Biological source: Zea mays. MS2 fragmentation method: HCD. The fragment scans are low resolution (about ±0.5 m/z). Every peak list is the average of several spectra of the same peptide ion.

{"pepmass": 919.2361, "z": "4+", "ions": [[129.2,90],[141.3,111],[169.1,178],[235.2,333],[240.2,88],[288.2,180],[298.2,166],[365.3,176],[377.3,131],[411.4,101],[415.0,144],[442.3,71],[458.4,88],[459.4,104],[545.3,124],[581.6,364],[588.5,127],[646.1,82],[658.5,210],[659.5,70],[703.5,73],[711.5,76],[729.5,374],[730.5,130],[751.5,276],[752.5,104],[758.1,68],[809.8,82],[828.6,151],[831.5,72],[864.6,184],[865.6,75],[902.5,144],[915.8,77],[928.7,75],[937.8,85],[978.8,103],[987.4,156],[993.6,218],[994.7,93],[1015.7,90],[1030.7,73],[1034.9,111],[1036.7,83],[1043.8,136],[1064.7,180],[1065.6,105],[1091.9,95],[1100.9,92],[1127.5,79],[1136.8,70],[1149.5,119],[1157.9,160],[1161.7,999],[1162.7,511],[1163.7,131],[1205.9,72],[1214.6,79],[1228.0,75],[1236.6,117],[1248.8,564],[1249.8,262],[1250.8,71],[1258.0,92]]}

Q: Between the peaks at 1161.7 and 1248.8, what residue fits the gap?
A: Here the gap is 87.1, a match for serine (S) with its residue mass of 87.0.

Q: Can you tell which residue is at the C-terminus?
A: K, that is, lysine.

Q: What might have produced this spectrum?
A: HPAAPAIAVSDSSLK[Acetyl]FTHVLNNLSPAELYEQAIK - confident, 99%

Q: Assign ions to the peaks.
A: 129.2 (y1-H2O); 235.2 (b2); 288.2 (b3-H2O); 365.3 (b8^2); 377.3 (b4); 415.0 (b9^2); 442.3 (y4-NH3); 458.4 (b10^2); 459.4 (y4); 545.3 (b6); 581.6 (y10^2); 588.5 (y5); 658.5 (b7); 711.5 (b8-H2O); 729.5 (b8); 730.5 (b8+i); 751.5 (y6); 752.5 (y6+i); 809.8 (b23^3); 828.6 (b9); 864.6 (y7); 865.6 (y7+i); 915.8 (b10); 993.6 (y8); 994.7 (y8+i); 1030.7 (b11); 1064.7 (y9); 1065.6 (y9+i); 1161.7 (y10); 1162.7 (y10+i); 1248.8 (y11); 1249.8 (y11+i)